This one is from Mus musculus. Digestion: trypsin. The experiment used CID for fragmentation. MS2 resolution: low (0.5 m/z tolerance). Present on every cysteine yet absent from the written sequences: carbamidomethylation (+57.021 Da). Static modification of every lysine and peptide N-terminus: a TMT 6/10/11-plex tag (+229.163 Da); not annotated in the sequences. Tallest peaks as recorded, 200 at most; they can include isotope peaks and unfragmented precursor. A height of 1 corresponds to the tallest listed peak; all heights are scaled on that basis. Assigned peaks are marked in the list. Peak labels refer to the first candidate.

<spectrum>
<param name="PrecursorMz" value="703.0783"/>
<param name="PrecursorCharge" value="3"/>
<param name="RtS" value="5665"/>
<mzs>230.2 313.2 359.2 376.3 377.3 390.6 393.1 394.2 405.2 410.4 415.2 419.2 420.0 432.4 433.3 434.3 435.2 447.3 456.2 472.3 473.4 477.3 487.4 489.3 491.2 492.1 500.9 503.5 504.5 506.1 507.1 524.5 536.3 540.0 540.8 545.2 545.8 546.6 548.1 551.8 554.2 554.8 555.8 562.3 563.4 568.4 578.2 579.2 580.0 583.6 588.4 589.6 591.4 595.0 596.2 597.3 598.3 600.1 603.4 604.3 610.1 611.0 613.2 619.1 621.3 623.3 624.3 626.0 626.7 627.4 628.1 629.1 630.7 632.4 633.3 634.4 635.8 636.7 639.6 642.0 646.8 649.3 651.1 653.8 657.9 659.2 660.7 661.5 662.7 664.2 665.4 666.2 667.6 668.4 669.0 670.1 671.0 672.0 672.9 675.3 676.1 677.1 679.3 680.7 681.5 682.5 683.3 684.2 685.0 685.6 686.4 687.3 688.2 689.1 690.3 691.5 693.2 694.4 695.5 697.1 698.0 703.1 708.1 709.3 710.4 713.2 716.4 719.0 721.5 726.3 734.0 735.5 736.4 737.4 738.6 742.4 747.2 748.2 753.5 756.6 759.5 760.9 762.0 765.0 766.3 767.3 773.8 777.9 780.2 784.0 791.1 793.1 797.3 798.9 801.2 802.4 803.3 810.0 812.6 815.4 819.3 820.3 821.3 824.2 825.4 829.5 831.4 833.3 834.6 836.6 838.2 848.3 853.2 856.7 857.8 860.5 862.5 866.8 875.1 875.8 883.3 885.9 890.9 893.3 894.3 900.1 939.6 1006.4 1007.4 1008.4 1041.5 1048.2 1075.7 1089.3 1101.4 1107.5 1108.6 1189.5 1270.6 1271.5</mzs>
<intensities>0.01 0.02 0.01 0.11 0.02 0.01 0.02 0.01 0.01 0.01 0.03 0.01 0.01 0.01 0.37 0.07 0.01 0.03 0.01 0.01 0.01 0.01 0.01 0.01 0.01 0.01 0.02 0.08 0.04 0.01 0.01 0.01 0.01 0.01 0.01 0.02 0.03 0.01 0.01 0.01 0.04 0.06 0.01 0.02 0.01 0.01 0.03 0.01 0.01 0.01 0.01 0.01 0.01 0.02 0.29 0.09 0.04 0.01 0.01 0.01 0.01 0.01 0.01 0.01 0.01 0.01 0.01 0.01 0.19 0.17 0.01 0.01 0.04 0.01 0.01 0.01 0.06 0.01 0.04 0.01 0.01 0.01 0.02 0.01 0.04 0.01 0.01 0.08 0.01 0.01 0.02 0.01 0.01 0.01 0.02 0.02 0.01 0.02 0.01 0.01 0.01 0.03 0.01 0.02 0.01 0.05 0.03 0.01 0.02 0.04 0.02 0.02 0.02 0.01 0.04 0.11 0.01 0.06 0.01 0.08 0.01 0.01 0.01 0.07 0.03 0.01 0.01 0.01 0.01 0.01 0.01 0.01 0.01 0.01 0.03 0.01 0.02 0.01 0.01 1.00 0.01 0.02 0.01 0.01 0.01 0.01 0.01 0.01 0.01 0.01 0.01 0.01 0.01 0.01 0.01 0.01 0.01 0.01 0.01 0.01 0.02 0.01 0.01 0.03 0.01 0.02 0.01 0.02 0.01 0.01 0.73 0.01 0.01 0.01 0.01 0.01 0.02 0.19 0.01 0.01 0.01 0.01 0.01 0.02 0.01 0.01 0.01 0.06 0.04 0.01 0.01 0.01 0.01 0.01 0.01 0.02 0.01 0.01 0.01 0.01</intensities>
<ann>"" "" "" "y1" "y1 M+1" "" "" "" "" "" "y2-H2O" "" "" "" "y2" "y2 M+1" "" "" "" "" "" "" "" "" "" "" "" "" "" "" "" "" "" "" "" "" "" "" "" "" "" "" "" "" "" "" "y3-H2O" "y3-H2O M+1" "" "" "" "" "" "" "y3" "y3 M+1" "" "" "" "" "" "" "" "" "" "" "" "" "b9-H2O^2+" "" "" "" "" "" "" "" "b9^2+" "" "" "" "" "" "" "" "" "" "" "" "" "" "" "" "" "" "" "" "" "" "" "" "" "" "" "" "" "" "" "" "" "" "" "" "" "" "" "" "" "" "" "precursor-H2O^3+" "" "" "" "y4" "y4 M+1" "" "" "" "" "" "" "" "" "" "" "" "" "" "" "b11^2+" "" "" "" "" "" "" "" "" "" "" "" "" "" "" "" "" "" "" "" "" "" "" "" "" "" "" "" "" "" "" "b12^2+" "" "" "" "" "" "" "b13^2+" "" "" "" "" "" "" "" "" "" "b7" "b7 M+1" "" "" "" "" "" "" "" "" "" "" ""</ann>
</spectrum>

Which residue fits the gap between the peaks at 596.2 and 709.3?
The spacing of 113.1 matches leucine or isoleucine (L/I), whose residue mass is 113.1.

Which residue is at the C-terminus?
K (lysine).

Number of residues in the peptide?
It contains 14 residues.

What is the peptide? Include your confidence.
ELPNPLLTYQLYGK
ID confidence: 99%

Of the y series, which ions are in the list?
y1, y2, y3 and y4.

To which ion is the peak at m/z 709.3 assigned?
m/z 709.3 is labelled y4, which refers to the last 4 residues (LYGK), charge 1+.

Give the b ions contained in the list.
b7, b9, b11, b12 and b13.

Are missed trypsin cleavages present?
No, none.